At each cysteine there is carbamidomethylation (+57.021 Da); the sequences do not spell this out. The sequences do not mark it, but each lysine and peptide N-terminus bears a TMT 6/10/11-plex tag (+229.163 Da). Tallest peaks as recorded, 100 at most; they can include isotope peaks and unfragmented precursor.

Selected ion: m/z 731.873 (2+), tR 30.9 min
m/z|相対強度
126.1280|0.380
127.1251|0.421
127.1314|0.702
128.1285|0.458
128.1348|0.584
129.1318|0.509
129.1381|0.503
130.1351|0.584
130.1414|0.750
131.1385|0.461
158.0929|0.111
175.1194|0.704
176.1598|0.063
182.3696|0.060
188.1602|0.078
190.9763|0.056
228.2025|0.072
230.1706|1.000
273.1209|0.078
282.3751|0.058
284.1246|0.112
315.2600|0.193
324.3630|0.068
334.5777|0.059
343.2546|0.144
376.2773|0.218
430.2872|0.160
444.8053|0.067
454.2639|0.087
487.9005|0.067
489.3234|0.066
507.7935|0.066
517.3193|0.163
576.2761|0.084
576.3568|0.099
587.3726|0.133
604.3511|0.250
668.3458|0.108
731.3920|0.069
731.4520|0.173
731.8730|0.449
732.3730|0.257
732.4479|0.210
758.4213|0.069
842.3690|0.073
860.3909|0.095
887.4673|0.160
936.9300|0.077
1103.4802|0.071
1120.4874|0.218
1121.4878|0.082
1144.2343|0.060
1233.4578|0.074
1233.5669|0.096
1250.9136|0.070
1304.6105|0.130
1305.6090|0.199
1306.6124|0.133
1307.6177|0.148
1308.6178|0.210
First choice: LSSSPGEQASDR
Probability correct: 0.99
Competing matches: none close
Modified residues: only the fixed ones
Matched intensity: 76%
Bonds covered: 7 of 11
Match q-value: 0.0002
Protein match: Midasin (Mdn1, A2ANY6)
Location: 278-289
Precursor neutral mass: 1461.731 Da
Peak assignments: 126.1280 (reporter), 127.1251 (reporter), 127.1314 (reporter), 128.1285 (reporter), 128.1348 (reporter), 129.1318 (reporter), 129.1381 (reporter), 130.1351 (reporter), 130.1414 (reporter), 131.1385 (reporter), 158.0929 (y1-NH3), 175.1194 (y1), 230.1706 (tag ion), 273.1209 (y2-NH3), 284.1246 (internal PGE), 315.2600 (a1), 343.2546 (b1), 430.2872 (b2), 489.3234 (a3), 517.3193 (b3), 576.2761 (y5), 576.3568 (a4), 604.3511 (b4), 731.8730 (precursor^2), 732.3730 (precursor^2 M+1), 758.4213 (b6), 842.3690 (y8-NH3), 887.4673 (b7), 1120.4874 (y11), 1121.4878 (y11 M+1)

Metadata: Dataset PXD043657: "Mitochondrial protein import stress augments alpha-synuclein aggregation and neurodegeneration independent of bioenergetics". Species: Mus musculus. Sample details: material: spinal cord, Triton X-100 insoluble fraction; extract: 0.5% Triton X-100 insoluble fraction. The digesting enzyme was trypsin. MS instrument: Orbitrap Fusion Lumos.